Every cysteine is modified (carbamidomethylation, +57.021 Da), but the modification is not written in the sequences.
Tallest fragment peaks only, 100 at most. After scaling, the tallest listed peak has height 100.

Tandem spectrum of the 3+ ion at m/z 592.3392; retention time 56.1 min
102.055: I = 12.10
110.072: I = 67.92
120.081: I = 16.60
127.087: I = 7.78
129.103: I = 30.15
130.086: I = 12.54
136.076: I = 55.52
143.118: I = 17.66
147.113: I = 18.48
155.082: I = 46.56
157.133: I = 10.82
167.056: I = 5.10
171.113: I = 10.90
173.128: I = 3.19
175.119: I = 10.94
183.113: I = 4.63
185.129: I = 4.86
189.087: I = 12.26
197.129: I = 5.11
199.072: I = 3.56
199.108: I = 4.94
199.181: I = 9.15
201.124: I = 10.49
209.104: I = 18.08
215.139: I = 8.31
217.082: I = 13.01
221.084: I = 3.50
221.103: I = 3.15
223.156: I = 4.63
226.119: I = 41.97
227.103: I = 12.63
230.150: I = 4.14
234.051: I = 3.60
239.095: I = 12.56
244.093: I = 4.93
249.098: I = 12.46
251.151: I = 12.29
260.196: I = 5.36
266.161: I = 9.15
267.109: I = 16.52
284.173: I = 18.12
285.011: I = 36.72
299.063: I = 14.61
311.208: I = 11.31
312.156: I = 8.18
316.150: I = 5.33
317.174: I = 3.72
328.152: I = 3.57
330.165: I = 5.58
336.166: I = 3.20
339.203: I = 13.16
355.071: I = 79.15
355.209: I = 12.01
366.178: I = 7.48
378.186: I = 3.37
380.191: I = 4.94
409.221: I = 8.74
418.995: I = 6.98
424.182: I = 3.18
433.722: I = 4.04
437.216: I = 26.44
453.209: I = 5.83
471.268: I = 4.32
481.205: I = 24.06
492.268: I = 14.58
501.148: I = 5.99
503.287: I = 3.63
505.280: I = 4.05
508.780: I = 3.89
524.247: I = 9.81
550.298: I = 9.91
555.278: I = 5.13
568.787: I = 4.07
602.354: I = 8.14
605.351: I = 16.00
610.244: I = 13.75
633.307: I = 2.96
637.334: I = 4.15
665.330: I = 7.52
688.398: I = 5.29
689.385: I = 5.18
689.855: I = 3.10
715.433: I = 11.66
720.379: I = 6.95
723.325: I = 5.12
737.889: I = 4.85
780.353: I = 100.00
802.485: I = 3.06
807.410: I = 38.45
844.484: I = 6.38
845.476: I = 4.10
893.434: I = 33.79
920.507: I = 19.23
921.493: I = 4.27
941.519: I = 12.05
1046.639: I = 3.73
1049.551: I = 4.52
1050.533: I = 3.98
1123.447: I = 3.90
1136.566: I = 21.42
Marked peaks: 147.113 -> y1 | 260.196 -> y2 | 503.287 -> y4 | 602.354 -> y5 | 715.433 -> y6 | 844.484 -> y7 | 941.519 -> y8 | 471.268 -> y8^2 | 230.150 -> b2 | 129.103 -> y1-H2O | 130.086 -> y1-NH3 | 409.221 -> b8-NH3^2 | 102.055 -> Imm-E | 136.076 -> Imm-Y
Candidate sequences: {"TKTLIGGYPELVNELK": "90%"}
PTMs: none; Elemental formula: C81H135N19O25; Matched intensity: 15%; Bonds covered: 8 of 15; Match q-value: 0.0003; Order taken from the database: T1-K2, T3-Y8, N13-E14
Another precursor seems to contribute: AVEHLDDLPGALSELSDLHAHK [z=4] - 171.113 -> b2 | 284.173 -> y2 | 355.209 -> y3 | 437.216 -> b4 | 492.268 -> y4 | 550.298 -> b5 | 605.351 -> y5 | 665.330 -> b6 | 720.379 -> y6 | 780.353 -> b7 | 807.410 -> y7 | 893.434 -> b8 | 1136.566 -> y10

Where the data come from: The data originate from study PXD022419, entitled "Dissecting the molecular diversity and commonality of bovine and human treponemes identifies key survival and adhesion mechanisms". The sample: material: cell pellet. The protease here was trypsin. Instrument used: Q Exactive.